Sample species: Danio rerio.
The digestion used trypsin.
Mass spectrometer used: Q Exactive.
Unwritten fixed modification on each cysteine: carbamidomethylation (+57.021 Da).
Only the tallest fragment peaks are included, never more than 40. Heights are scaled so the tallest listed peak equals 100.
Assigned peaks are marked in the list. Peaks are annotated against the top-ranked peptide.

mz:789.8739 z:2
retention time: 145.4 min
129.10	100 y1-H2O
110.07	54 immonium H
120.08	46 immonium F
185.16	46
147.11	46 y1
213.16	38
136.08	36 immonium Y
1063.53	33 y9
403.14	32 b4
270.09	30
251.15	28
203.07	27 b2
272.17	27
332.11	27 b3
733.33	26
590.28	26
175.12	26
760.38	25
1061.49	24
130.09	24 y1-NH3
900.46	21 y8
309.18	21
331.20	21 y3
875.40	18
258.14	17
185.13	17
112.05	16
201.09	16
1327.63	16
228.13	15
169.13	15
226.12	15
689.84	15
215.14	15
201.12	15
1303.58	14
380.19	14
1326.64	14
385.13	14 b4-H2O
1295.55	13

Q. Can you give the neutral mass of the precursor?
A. Mass (neutral) 1577.733 Da, computed as (m/z − 1.00728) × 2.

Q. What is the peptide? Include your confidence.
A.
  SDEAIYDVAFHPSK (prob. 95%)
Further peaks fit a co-eluting peptide: IVASM[Oxidation]WDGLGEEQK, charge 2, m/z 789.88; its peaks: b2 213.16, y5 590.28, y7 760.38, y9 1061.49, y11 1295.55